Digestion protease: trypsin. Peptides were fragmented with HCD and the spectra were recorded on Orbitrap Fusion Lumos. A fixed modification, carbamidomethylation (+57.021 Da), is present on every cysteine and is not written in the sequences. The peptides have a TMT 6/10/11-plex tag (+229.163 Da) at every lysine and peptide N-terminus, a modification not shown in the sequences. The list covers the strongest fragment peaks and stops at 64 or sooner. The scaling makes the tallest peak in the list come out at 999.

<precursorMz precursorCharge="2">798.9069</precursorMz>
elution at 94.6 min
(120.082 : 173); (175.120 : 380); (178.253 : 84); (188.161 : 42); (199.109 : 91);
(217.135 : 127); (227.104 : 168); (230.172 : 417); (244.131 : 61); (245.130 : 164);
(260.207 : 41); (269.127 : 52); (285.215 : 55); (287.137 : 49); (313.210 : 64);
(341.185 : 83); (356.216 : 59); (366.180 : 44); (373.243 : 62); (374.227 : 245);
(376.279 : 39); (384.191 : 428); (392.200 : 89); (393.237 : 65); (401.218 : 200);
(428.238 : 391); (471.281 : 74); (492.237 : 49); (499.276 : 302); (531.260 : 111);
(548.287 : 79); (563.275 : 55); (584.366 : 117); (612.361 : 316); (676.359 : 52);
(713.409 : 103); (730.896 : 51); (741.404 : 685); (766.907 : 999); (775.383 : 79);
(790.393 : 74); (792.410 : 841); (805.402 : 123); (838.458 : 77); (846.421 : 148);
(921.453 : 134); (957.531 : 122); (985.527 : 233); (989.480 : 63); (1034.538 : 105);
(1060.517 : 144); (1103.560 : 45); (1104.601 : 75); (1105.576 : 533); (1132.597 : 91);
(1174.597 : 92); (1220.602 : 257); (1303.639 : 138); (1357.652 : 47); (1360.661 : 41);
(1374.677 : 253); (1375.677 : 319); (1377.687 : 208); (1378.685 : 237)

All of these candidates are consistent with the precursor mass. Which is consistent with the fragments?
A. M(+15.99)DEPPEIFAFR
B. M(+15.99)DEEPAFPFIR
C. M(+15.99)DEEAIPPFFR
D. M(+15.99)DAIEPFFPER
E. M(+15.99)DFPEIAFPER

D
Matched b and y ions per candidate: 4 for A, 4 for B, 4 for C, 12 for D and 6 for E.

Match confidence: 0.99
Marked peaks:
| m/z | ion |
|---|---|
| 175.120 | y1 |
| 401.218 | y3 |
| 548.287 | y4 |
| 792.410 | y6 |
| 921.453 | y7 |
| 1034.538 | y8 |
| 1105.576 | y9 |
| 1220.602 | y10 |
| 492.237 | b2 |
| 563.275 | b3 |
| 676.359 | b4 |
| 805.402 | b5 |
| 287.137 | y2-NH3 |
| 384.191 | y3-NH3 |
| 531.260 | y4-NH3 |
| 775.383 | y6-NH3 |
| 428.238 | b2-CH4SO |
| 499.276 | b3-CH4SO |
| 612.361 | b4-CH4SO |
| 741.404 | b5-CH4SO |
| 838.458 | b6-CH4SO |
| 985.527 | b7-CH4SO |
| 1132.597 | b8-CH4SO |
| 766.907 | p-CH4SO 2+ |
| 790.393 | p-NH3 2+ |
| 392.200 | internal PFF |
| 120.082 | F immonium |
| 230.172 | tag ion |